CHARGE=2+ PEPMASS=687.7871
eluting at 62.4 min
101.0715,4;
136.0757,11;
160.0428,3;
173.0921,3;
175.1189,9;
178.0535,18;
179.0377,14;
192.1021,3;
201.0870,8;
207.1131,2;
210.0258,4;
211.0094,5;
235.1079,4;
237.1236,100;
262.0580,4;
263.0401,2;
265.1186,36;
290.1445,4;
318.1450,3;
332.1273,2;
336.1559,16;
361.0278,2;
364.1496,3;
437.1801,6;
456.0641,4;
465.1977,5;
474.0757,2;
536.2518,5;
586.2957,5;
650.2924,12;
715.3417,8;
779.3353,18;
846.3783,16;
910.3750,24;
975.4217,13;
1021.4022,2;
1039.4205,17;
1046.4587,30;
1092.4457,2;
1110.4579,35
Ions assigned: 136.0757 (immonium Y) | 173.0921 (int. AE-CO) | 175.1189 (y1) | 201.0870 (int. AE) | 207.1131 (int. YA-CO) | 235.1079 (int. YA) | 237.1236 (a2) | 265.1186 (b2) | 290.1445 (y2) | 318.1450 (b3-H2O) | 332.1273 (int. AEM) | 336.1559 (b3) | 364.1496 (int. YAE) | 437.1801 (y3) | 465.1977 (b4) | 536.2518 (y4) | 586.2957 (y5-CH4SO) | 650.2924 (y5) | 715.3417 (y6-CH4SO) | 779.3353 (y6) | 846.3783 (y7-CH4SO) | 910.3750 (y7) | 975.4217 (y8-CH4SO) | 1021.4022 (y8-H2O) | 1039.4205 (y8) | 1046.4587 (y9-CH4SO) | 1092.4457 (y9-H2O) | 1110.4579 (y9)
Potential peptides:
1) TYAEMENVM[Oxidation]DR (confidence 99%)
PTMs: oxidation on M9
Precursor error: +0.4 ppm
Cleavages seen: 9 of 10
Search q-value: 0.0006
Precursor neutral mass: 1373.560 Da
Residues whose order the peaks leave open: T1-Y2

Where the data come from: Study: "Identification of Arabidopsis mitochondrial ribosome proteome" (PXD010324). Sample origin: Arabidopsis thaliana. Experimental condition: material: purified mitochondria from flowers; dose: 100 mM KCl. The proteins had been digested by trypsin. The experiment used Q Exactive as its mass spectrometer.